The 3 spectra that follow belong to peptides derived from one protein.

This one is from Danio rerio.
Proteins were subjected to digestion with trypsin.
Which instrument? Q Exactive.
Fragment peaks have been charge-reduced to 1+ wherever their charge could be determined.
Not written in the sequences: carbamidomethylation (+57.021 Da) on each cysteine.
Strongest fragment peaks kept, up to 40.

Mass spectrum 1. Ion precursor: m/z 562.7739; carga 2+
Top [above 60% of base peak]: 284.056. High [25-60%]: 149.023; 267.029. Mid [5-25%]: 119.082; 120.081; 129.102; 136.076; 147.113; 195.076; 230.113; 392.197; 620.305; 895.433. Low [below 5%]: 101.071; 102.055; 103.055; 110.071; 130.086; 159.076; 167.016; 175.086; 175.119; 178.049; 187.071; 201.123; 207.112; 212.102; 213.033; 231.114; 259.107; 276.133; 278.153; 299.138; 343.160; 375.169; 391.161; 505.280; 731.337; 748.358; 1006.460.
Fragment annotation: 101.071 imm. Q, 120.081 imm. F, 129.102 y1-H2O+, 130.086 y1-NH3+, 147.113 y1+, 212.102 b2-H2O+, 230.113 b2+, 278.153 y2+, 343.160 internal DLN, 375.169 y3-NH3+, 391.161 internal FQD, 392.197 y3+, 505.280 y4+, 620.305 y5+, 731.337 y6-NH3+, 748.358 y6+, 895.433 y7+, 1006.460 y8-NH3+
Proposed peptide: TQFQDLNMK
Assignment confidence: 0.99

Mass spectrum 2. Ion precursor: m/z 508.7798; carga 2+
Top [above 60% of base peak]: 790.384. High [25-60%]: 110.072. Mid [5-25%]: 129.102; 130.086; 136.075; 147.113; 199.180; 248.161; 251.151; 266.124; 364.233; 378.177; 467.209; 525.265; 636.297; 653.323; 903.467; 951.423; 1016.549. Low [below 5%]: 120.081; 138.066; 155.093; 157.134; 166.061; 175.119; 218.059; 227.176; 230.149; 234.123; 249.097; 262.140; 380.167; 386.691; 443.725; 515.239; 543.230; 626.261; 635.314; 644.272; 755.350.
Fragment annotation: 110.072 imm. H, 129.102 y1-H2O+, 130.086 y1-NH3+, 136.075 imm. Y, 147.113 y1+, 199.180 a2+, 227.176 b2+, 230.149 y2-H2O+, 248.161 y2+, 251.151 internal LH, 266.124 internal HQ, 364.233 b3+, 380.167 internal HQGG, 386.691 y7-H2O++, 443.725 y8-NH3++, 525.265 y5+, 635.314 y6-H2O+, 636.297 y6-NH3+, 653.323 y6+, 790.384 y7+, 903.467 y8+, 1016.549 prec+
Proposed peptide: ILHQGGYTK
Assignment confidence: 0.99

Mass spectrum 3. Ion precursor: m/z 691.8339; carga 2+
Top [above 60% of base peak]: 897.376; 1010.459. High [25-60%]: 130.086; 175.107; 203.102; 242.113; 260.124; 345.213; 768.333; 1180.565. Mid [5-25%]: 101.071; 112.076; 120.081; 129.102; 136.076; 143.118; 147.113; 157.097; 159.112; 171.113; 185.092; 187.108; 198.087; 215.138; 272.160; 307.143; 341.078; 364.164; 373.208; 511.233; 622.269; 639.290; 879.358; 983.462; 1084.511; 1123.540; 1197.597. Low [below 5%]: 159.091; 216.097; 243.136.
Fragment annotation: 101.071 imm. Q, 120.081 imm. F, 129.102 y1-H2O+, 130.086 y1-NH3+, 143.118 internal GI-CO, 147.113 y1+, 171.113 internal GI, 175.107 a2+, 185.092 b2-H2O+, 203.102 b2+, 242.113 b3-H2O+, 260.124 b3+, 272.160 internal TGI, 307.143 y2+, 345.213 a4+, 364.164 y3+, 373.208 b4+, 511.233 y4+, 622.269 y5-NH3+, 639.290 y5+, 768.333 y6+, 879.358 y7-H2O+, 897.376 y7+, 1010.459 y8+, 1123.540 y9+, 1180.565 y10+
Proposed peptide: TTGIIEEQFGCK
Assignment confidence: 0.99

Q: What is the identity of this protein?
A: Guanine nucleotide-binding protein G(T) subunit alpha-2 isoform X1 (gnat2, A0AC58G638).

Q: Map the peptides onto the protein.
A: ILHQGGYTK (55-63), TTGIIEEQFGCK (181-192), TQFQDLNMK (305-313).

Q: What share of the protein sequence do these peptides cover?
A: 30 of the 354 residues, or 8%.